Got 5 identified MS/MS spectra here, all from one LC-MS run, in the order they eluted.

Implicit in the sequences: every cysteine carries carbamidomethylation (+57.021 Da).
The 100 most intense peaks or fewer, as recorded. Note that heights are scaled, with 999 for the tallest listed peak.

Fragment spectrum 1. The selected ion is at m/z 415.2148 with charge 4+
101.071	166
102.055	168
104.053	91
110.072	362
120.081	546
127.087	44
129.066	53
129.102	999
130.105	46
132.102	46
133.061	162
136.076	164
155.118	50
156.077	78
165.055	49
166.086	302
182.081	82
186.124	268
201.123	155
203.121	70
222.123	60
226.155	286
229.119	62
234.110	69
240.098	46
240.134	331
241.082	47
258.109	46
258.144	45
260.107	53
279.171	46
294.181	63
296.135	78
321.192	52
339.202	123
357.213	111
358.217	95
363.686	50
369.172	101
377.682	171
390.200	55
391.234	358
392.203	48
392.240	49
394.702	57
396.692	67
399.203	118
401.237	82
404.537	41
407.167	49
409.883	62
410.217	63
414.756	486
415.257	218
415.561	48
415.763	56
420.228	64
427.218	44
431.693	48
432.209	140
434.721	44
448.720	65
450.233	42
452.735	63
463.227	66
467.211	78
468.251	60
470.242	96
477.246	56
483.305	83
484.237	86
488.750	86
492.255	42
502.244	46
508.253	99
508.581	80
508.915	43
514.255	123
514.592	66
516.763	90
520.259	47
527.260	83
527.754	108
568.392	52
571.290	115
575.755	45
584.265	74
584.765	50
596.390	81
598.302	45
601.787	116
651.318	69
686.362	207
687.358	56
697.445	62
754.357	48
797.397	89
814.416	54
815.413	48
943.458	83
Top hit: VEKVMQEQGTHPKF (confidence 99%)
Formula: C73H116N20O22S; Share of listed intensity explained: 35%; Bond coverage: 10 of 13; Protein's organism: Homo sapiens; Residues the ladder does not order: M5-Q6, G9-H11
Fragment annotation:
m/z 101.071: imm. Q
m/z 102.055: imm. E
m/z 104.053: imm. M
m/z 110.072: imm. H
m/z 120.081: imm. F
m/z 166.086: y1
m/z 201.123: a2
m/z 229.119: b2
m/z 294.181: y2
m/z 296.135: int GTH
m/z 339.202: b3-H2O
m/z 357.213: b3
m/z 391.234: y3
m/z 392.240: y3+i
m/z 399.203: y7-NH3^2
m/z 463.227: y8-H2O^2
m/z 477.246: y12^3
m/z 520.259: y13^3
m/z 527.260: y9-H2O^2
m/z 527.754: y9-NH3^2
m/z 601.787: y10^2
m/z 651.318: y11^2
m/z 686.362: y6
m/z 797.397: y7-NH3
m/z 814.416: y7
m/z 815.413: y7+i
m/z 943.458: y8

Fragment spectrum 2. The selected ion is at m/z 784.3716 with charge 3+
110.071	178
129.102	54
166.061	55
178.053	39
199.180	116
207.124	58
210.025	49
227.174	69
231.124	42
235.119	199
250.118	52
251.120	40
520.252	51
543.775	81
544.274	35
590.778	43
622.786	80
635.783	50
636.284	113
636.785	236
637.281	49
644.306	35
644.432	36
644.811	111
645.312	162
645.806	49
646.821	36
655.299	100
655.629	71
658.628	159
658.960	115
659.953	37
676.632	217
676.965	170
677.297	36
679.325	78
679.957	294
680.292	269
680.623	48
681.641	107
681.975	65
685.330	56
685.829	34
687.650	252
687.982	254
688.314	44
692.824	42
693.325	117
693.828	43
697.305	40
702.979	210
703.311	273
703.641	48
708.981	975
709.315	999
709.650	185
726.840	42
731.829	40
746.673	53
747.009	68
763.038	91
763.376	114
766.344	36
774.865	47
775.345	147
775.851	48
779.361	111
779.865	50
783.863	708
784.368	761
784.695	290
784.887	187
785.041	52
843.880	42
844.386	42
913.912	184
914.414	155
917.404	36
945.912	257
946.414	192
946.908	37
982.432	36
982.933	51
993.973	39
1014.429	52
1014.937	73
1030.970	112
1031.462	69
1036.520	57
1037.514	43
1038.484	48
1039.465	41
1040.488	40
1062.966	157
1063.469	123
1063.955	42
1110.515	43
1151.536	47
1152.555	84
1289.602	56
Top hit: LLPHGM[+15.9949]EGMGPEHSSARPERF (confidence 99%)
Formula: C100H155N31O31S2; Share of listed intensity explained: 50%; Bond coverage: 10 of 20; Residues the ladder does not order: G8-M9, P11-E12, H13-F21
Fragment annotation:
m/z 110.071: imm. H
m/z 199.180: a2
m/z 227.174: b2
m/z 543.775: y9^2
m/z 544.274: y9^2+i
m/z 676.632: y18^3
m/z 676.965: y18^3+i
m/z 677.297: y18^3+2i
m/z 685.330: y12^2
m/z 685.829: y12^2+i
m/z 708.981: y19^3
m/z 709.315: y19^3+i
m/z 709.650: y19^3+2i
m/z 746.673: y20^3
m/z 747.009: y20^3+i
m/z 763.038: precursor-CH4SO^3
m/z 763.376: precursor-CH4SO^3+i
m/z 779.361: y14^2
m/z 779.865: y14^2+i
m/z 784.368: precursor^3
m/z 784.695: precursor^3+i
m/z 843.880: y15^2
m/z 844.386: y15^2+i
m/z 913.912: y17-CH4SO^2
m/z 914.414: y17-CH4SO^2+i
m/z 917.404: y16^2
m/z 945.912: y17^2
m/z 946.414: y17^2+i
m/z 946.908: y17^2+2i
m/z 1014.429: y18^2
m/z 1014.937: y18^2+i
m/z 1030.970: y19-CH4SO^2
m/z 1039.465: b10
m/z 1062.966: y19^2
m/z 1063.469: y19^2+i

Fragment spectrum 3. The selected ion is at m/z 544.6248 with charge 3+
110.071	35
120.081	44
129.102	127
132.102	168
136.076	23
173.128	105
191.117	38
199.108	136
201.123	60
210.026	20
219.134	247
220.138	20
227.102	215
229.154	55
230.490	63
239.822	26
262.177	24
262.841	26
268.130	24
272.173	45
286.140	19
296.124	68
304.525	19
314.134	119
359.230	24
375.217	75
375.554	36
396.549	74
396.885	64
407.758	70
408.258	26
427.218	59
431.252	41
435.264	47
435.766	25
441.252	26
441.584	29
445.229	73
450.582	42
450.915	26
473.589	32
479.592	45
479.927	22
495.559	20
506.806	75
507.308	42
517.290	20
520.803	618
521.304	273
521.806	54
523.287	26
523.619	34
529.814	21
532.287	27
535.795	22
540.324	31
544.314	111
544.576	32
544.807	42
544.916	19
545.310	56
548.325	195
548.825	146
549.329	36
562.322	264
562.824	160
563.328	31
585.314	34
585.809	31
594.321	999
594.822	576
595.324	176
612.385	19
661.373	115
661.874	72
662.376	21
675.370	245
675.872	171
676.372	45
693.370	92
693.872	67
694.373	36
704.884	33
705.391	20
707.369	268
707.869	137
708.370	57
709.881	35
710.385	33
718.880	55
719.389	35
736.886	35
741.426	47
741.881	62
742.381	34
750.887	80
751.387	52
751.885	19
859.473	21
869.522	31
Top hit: RLPRPPPPEM[+15.9949]PESL (confidence 99%)
Formula: C72H118N20O21S; Share of listed intensity explained: 55%; Bond coverage: 7 of 13; Protein's organism: Homo sapiens; Residues the ladder does not order: R1-R4, P8-E9, P11-E12
Fragment annotation:
m/z 132.102: y1
m/z 199.108: int PE-CO
m/z 201.123: y2-H2O
m/z 219.134: y2
m/z 220.138: y2+i
m/z 227.102: int PE
m/z 262.177: b4^2
m/z 296.124: int PES-H2O
m/z 314.134: int PES
m/z 359.230: b6^2
m/z 407.758: b7^2
m/z 408.258: b7^2+i
m/z 427.218: y4-H2O
m/z 445.229: y4
m/z 520.803: b9^2
m/z 521.304: b9^2+i
m/z 521.806: b9^2+2i
m/z 523.287: precursor-CH4SO^3
m/z 523.619: precursor-CH4SO^3+i
m/z 585.314: b10-H2O^2
m/z 594.321: b10^2
m/z 594.822: b10^2+i
m/z 595.324: b10^2+2i
m/z 707.369: b12^2
m/z 707.869: b12^2+i
m/z 708.370: b12^2+2i
m/z 741.881: b13-H2O^2
m/z 742.381: b13-H2O^2+i
m/z 750.887: b13^2
m/z 751.387: b13^2+i
m/z 751.885: b13^2+2i

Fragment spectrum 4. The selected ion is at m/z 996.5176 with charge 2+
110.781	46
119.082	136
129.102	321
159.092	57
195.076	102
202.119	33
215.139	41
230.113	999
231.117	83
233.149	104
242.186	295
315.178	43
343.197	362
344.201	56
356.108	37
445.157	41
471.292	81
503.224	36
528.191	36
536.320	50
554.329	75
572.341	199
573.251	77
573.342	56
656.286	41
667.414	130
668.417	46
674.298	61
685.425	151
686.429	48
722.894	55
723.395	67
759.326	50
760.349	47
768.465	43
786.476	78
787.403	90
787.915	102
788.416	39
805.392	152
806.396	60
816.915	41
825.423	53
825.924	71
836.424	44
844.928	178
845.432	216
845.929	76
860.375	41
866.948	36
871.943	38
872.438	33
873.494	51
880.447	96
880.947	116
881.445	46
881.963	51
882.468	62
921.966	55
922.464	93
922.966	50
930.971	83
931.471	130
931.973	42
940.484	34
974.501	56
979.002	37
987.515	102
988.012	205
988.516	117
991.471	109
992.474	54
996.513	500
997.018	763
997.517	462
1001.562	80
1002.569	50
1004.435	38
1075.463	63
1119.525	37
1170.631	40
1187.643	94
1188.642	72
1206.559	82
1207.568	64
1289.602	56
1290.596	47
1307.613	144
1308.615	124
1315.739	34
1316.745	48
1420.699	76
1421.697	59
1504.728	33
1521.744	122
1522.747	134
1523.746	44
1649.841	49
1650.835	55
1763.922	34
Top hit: TQLKTITSQWKEEDATL (confidence 99%)
Formula: C87H142N22O31; Share of listed intensity explained: 83%; Bond coverage: 14 of 16; Protein's organism: Homo sapiens; Residues the ladder does not order: T1-Q2, E13-D14
Fragment annotation:
m/z 159.092: imm. W
m/z 202.119: a2
m/z 215.139: y2-H2O
m/z 230.113: b2
m/z 231.117: b2+i
m/z 233.149: y2
m/z 242.186: int LK
m/z 343.197: b3
m/z 344.201: b3+i
m/z 445.157: int EEDA
m/z 471.292: b4
m/z 503.224: int TSQW
m/z 554.329: b5-H2O
m/z 572.341: b5
m/z 573.342: b5+i
m/z 667.414: b6-H2O
m/z 668.417: b6-H2O+i
m/z 685.425: b6
m/z 686.429: b6+i
m/z 722.894: b12^2
m/z 723.395: b12^2+i
m/z 768.465: b7-H2O
m/z 786.476: b7
m/z 805.392: y7
m/z 806.396: y7+i
m/z 816.915: y14-NH3^2
m/z 825.423: y14^2
m/z 825.924: y14^2+i
m/z 844.928: b14^2
m/z 845.432: b14^2+i
m/z 845.929: b14^2+2i
m/z 880.447: b15^2
m/z 880.947: b15^2+i
m/z 881.445: b15^2+2i
m/z 881.963: y15^2
m/z 882.468: y15^2+i
m/z 921.966: b16-H2O^2
m/z 922.464: b16-NH3^2
m/z 922.966: b16-NH3^2+i
m/z 930.971: b16^2
m/z 931.471: b16^2+i
m/z 931.973: b16^2+2i
m/z 987.515: precursor-H2O^2
m/z 988.012: precursor-NH3^2
m/z 988.516: precursor-NH3^2+i
m/z 991.471: y8
m/z 992.474: y8+i
m/z 996.513: precursor^2
m/z 997.018: precursor^2+i
m/z 997.517: precursor^2+2i
m/z 1001.562: b9
m/z 1002.569: b9+i
m/z 1119.525: y9
m/z 1187.643: b10
m/z 1188.642: b10+i
m/z 1206.559: y10
m/z 1207.568: y10+i
m/z 1289.602: y11-H2O
m/z 1290.596: y11-H2O+i
m/z 1307.613: y11
m/z 1308.615: y11+i
m/z 1315.739: b11
m/z 1316.745: b11+i
m/z 1420.699: y12
m/z 1421.697: y12+i
m/z 1504.728: y13-NH3
m/z 1521.744: y13
m/z 1522.747: y13+i
m/z 1523.746: y13+2i
m/z 1649.841: y14
m/z 1650.835: y14+i

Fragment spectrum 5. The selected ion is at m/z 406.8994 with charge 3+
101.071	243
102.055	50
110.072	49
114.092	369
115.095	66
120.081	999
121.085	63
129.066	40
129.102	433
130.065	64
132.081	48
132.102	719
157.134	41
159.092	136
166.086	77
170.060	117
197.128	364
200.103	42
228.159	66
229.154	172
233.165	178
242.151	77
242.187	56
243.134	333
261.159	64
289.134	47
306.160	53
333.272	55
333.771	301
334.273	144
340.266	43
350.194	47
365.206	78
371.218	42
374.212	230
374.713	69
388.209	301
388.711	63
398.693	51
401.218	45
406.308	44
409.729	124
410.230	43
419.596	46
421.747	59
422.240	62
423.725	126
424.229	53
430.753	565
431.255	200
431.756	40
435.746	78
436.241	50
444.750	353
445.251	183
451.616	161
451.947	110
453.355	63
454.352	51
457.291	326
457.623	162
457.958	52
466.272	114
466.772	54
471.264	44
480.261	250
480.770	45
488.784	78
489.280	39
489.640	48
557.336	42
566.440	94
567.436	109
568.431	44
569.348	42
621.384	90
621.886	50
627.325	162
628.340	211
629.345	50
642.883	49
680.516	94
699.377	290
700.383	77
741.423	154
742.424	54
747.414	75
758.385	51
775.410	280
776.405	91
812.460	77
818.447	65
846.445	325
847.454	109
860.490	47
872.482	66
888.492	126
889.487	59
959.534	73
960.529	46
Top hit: KRDVEFLAQL (confidence 99%)
Formula: C55H91N15O16; Share of listed intensity explained: 38%; Bond coverage: 5 of 9; Protein's organism: Homo sapiens; Residues the ladder does not order: K1-E5
Fragment annotation:
m/z 101.071: imm. Q
m/z 102.055: imm. E
m/z 114.092: y1-H2O
m/z 115.095: y1-H2O+i
m/z 120.081: imm. F
m/z 121.085: imm. F+i
m/z 132.102: y1
m/z 242.151: y2-H2O
m/z 243.134: y2-NH3
m/z 306.160: b5-NH3^2
m/z 388.209: b6^2
m/z 388.711: b6^2+i
m/z 435.746: b7-H2O^2
m/z 436.241: b7-NH3^2
m/z 444.750: b7^2
m/z 445.251: b7^2+i
m/z 471.264: b8-H2O^2
m/z 628.340: b5
m/z 629.345: b5+i
m/z 747.414: a6
m/z 758.385: b6-NH3
m/z 775.410: b6
m/z 888.492: b7
m/z 889.487: b7+i
m/z 959.534: b8
m/z 960.529: b8+i

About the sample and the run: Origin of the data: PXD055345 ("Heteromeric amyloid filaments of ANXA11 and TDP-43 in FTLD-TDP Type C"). The sample comes from Homo sapiens. Conditions of this sample: material: prefrontal cortex, sarkosyl-insoluble filament extract; clinical group: FTLD-TDP type C; extract: sarkosyl-insoluble, chymotrypsin digest; fraction: 3. The protease used was chymotrypsin. Which instrument and fragmentation? Q Exactive Plus and HCD.